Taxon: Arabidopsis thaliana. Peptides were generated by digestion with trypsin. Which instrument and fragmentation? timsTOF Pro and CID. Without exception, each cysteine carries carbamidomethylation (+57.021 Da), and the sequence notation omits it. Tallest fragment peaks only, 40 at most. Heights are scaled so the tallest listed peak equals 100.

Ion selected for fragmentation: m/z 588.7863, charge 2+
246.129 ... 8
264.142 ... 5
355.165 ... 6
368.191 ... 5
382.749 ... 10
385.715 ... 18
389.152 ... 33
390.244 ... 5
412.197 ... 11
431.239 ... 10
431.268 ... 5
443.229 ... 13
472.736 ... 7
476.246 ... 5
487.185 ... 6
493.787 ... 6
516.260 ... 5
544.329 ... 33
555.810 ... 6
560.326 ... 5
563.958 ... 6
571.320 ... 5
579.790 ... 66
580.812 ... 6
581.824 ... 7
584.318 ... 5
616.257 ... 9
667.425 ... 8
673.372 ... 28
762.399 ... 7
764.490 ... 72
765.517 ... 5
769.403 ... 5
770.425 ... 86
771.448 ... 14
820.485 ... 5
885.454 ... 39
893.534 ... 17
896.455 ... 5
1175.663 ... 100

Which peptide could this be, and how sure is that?
QYDPELQQR (99%)

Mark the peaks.
264.142: a2 | 385.715: y6²⁺ | 389.152: b3-H2O | 431.239: y3 | 443.229: y7²⁺ | 487.185: b4-NH3 | 516.260: y8-NH3²⁺ | 544.329: y4 | 579.790: parent-H2O²⁺ | 673.372: y5 | 770.425: y6 | 885.454: y7

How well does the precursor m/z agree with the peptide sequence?
Theoretical m/z 588.7858; mass error +0.8 ppm.

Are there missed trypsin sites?
Missed cleavages: none.